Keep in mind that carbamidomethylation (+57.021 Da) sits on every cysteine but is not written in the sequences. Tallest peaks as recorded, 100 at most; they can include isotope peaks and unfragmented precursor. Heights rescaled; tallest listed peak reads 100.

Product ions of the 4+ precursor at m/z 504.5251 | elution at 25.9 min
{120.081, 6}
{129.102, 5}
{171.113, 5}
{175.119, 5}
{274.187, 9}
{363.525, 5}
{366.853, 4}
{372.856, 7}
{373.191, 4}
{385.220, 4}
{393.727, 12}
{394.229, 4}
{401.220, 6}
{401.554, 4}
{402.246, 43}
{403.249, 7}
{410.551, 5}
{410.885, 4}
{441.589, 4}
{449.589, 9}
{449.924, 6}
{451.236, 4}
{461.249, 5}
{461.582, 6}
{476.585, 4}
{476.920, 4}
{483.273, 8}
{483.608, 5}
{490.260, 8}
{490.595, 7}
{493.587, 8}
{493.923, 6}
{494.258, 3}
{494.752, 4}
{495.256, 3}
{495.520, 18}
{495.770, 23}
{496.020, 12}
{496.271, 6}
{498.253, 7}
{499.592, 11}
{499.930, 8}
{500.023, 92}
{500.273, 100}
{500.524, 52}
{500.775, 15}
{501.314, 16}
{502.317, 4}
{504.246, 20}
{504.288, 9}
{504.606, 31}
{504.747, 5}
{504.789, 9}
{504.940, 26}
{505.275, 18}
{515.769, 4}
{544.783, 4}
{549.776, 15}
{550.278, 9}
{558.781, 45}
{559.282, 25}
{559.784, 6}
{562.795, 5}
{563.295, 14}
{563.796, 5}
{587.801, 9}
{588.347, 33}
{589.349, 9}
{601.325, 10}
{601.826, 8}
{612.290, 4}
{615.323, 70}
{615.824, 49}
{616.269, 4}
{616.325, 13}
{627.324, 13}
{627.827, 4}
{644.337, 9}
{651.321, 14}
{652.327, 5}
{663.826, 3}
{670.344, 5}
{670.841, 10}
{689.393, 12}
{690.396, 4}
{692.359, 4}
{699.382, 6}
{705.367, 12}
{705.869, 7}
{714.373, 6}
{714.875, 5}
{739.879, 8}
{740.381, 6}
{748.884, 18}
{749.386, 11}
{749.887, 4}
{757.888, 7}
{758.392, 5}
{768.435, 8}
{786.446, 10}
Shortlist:
- LERHDLHSQLPTSVQVR 99%
Mods: none; Molecular formula: C86H143N29O27; Precursor mass error: +0.2 ppm; Measured neutral mass: 2014.071 Da
Ion assignments: 175.119 y1, 274.187 y2, 402.246 y3, 501.314 y4, 588.347 y5, 689.393 y6, 786.446 y7, 393.727 y7++, 651.321 b5, 451.236 b7++, 494.752 b8++, 558.781 b9++, 372.856 b9+++, 615.323 b10++, 410.551 b10+++, 714.373 b12++, 476.585 b12+++, 757.888 b13++, 385.220 y3-NH3, 768.435 y7-H2O, 549.776 b9-H2O++, 705.367 b12-H2O++, 748.884 b13-H2O++, 500.023 precursor-H2O++++, 500.273 precursor-NH3++++, 373.191 b9+++ isotope, 394.229 y7++ isotope, 403.249 y3 isotope, 410.885 b10+++ isotope, 476.920 b12+++ isotope, 495.256 b8++ isotope, 500.524 precursor-NH3++++ isotope, 500.775 precursor-NH3++++ 2nd isotope, 502.317 y4 isotope, 550.278 b9-H2O++ isotope, 559.282 b9++ isotope, 559.784 b9++ 2nd isotope, 589.349 y5 isotope, 615.824 b10++ isotope, 616.325 b10++ 2nd isotope, 652.327 b5 isotope, 690.396 y6 isotope, 705.869 b12-H2O++ isotope, 714.875 b12++ isotope, 749.386 b13-H2O++ isotope, 749.887 b13-H2O++ 2nd isotope, 758.392 b13++ isotope

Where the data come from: Sample conditions: run type: standard. The fragmentation method was HCD. Material: synthetic peptides.